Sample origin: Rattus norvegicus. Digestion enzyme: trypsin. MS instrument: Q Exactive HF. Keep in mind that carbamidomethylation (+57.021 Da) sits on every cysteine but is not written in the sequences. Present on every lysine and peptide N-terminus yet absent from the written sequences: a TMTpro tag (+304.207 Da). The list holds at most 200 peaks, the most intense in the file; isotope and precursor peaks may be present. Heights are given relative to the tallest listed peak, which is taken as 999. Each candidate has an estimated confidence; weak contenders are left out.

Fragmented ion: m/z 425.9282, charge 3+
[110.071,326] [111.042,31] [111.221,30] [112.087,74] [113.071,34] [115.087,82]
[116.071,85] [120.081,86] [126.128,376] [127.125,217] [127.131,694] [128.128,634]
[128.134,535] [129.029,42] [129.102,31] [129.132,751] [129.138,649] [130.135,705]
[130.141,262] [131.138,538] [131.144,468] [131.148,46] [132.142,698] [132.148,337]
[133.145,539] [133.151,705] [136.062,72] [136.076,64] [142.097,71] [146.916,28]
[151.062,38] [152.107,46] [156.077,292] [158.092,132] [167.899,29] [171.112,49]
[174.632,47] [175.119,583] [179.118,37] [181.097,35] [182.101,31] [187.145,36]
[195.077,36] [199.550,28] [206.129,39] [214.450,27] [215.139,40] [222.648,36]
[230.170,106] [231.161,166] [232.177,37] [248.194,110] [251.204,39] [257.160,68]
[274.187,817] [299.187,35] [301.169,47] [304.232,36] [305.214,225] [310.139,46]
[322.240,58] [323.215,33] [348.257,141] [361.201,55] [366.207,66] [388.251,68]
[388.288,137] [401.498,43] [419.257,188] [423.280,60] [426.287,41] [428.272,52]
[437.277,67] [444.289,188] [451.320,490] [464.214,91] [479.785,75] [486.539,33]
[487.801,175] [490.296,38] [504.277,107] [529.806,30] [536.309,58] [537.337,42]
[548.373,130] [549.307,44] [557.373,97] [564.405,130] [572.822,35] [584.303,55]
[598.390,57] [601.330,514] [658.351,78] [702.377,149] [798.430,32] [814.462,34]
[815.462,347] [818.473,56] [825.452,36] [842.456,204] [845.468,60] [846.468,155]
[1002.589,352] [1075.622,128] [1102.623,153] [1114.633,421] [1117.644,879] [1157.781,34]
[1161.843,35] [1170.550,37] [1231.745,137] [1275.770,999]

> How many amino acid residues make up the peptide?
Number of residues: 8.

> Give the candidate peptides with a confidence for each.
1. RLTPTEVR [0.99]

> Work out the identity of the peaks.
ion	m/z
y1	175.119
y2	274.187
y4	504.277
y5	601.330
y5 2+	301.169
y6	702.377
y7	815.462
b1 2+	231.161
b5 2+	437.277
b6	1002.589
y1-NH3	158.092
y2-NH3	257.160
y5-NH3	584.303
y7-NH3	798.430
b2-NH3	557.373
b5-H2O 2+	428.272
parent	1275.770
Imm-R-NH3	112.087
tag ion	305.214
tag reporter	126.128
tag reporter	127.125
tag reporter	127.131
tag reporter	128.128
tag reporter	128.134
tag reporter	129.132
tag reporter	129.138
tag reporter	130.135
tag reporter	130.141
tag reporter	131.138
tag reporter	131.144
tag reporter	131.148
tag reporter	132.142
tag reporter	132.148
tag reporter	133.145
tag reporter	133.151

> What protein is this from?
Proteasome subunit alpha type-2 (Psma2, P17220), residues 220 to 227.